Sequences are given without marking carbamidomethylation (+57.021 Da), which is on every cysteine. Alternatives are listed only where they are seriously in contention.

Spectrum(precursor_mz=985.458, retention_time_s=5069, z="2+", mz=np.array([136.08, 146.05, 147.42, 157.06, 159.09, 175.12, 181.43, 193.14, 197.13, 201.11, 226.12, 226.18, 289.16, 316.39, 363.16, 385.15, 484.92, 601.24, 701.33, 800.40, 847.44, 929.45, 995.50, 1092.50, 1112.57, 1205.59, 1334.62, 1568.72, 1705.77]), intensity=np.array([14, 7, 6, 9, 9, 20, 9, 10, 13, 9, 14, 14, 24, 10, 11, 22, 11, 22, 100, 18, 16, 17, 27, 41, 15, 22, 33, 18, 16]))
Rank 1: QLCSFEIYEVPWENR [very strong]
Chemical formula: C89H128N22O27S
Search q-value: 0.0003
Source protein: Cystatin-SN (CST1, P01037)
Location: 116-130
Order taken from the database: Q1-C3, S4-F5, P11-E13
Peak annotations: 701.33 -> y5 | 1092.50 -> y8 | 1334.62 -> y10 | 289.16 -> y2 | 1205.59 -> y9 | 385.15 -> b3-NH3 | 175.12 -> y1 | 800.40 -> y6 | 1568.72 -> y12 | 929.45 -> y7 | 136.08 -> imm(Y) | 197.13 -> internal VP | 159.09 -> imm(W)

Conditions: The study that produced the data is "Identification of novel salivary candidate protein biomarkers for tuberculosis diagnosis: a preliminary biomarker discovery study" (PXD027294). Origin (species): Homo sapiens. Peptides were produced with trypsin as the protease. Fragment spectra were generated by HCD and measured on Q Exactive.